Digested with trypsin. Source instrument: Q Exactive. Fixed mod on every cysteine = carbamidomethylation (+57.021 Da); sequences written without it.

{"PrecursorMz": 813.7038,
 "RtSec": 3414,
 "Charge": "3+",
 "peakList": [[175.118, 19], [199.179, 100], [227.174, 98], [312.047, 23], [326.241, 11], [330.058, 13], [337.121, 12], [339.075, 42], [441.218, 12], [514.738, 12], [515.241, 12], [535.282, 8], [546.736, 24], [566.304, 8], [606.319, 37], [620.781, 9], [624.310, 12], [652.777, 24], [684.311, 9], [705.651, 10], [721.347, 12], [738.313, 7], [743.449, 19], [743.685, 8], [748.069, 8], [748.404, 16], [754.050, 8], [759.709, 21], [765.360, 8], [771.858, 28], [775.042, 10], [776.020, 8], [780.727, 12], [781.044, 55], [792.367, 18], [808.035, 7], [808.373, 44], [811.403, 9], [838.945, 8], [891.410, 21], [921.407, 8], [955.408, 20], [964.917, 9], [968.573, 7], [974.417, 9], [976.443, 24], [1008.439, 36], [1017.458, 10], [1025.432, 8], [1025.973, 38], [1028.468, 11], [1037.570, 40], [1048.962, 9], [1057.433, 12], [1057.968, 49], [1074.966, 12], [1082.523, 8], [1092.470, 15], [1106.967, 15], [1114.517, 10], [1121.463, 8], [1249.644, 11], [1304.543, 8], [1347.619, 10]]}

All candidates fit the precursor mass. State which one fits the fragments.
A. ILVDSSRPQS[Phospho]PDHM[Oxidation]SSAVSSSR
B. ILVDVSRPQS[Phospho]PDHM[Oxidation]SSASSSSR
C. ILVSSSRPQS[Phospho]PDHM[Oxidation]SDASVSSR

Best fit: C
Matching the b and y ions to the spectrum gives 7 for A, 5 for B and 16 for C.

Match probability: 90%
Other candidates: ILVSSS[Phospho]RPQSPDHM[Oxidation]SDASVSSR (5%)
Annotated peaks (best match): 175.118 [y1]; 199.179 [a2]; 227.174 [b2]; 326.241 [b3]; 514.738 [y10-CH4SO++]; 515.241 [y10-CH4SO++ iso1]; 535.282 [y5]; 546.736 [y10++]; 606.319 [y6]; 620.781 [y12-CH4SO++]; 652.777 [y12++]; 721.347 [y7]; 738.313 [y20+++]; 743.449 [b7]; 781.044 [prec-H3PO4+++]; 792.367 [prec-CH4SO+++]; 808.035 [prec-NH3+++]; 808.373 [y8]; 891.410 [y9-CH4SO]; 921.407 [y17-H3PO4++]; 955.408 [y9]; 964.917 [y18-H3PO4++]; 1008.439 [y19-H3PO4++]; 1025.432 [y19-CH4SO++]; 1028.468 [y10-CH4SO]; 1037.570 [b10-H3PO4]; 1057.433 [y19++]; 1057.968 [y20-H3PO4++]; 1074.966 [y20-CH4SO++]; 1092.470 [y10]; 1106.967 [y20++]; 1114.517 [y21-H3PO4++]; 1249.644 [b12-H3PO4]; 1304.543 [y12]; 1347.619 [b12]